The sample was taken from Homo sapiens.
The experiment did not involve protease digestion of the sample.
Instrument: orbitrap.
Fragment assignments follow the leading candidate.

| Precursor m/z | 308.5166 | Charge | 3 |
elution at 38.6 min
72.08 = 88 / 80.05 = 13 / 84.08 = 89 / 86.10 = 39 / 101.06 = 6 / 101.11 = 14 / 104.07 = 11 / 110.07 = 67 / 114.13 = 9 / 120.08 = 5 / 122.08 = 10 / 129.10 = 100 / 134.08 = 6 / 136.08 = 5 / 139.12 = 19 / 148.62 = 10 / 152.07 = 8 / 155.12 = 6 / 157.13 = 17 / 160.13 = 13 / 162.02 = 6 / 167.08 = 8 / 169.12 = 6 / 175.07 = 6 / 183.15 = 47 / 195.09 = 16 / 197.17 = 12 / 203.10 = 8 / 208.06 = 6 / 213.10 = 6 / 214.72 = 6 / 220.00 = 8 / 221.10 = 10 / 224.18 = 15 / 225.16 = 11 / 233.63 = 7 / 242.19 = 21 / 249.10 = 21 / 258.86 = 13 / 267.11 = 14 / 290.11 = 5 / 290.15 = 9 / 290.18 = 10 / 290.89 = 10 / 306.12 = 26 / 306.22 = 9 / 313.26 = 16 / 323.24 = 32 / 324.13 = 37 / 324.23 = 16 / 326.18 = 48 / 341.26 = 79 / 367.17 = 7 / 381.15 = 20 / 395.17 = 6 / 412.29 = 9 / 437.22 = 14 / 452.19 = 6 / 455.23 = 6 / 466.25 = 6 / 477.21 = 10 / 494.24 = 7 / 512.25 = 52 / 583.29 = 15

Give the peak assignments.
72.08 [imm. V], 84.08 [imm. K-NH3], 86.10 [imm. L/I], 101.11 [a1], 110.07 [imm. H], 195.09 [internal HG], 224.18 [b2-H2O], 225.16 [b2-NH3], 242.19 [b2], 249.10 [internal EH-H2O], 267.11 [internal EH], 306.12 [internal GEH-H2O], 313.26 [a3], 323.24 [b3-H2O], 324.13 [internal GEH], 324.23 [b3-NH3], 326.18 [y3], 341.26 [b3], 381.15 [internal GEHG], 395.17 [internal AGEH], 412.29 [b4], 437.22 [y4-H2O], 455.23 [y4], 494.24 [y5-H2O], 512.25 [y5], 583.29 [y6]

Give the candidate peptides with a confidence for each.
{"KLVAGEHGL": "99%"}

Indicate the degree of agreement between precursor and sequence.
The calculated m/z comes out at 308.5151, for an error of +4.7 ppm.

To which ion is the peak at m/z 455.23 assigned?
The ion observed at m/z 455.23 is y4. It represents the last 4 residues (EHGL), charge 1+.

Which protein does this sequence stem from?
Nardilysin (NRDC, O43847), residues 751 to 759.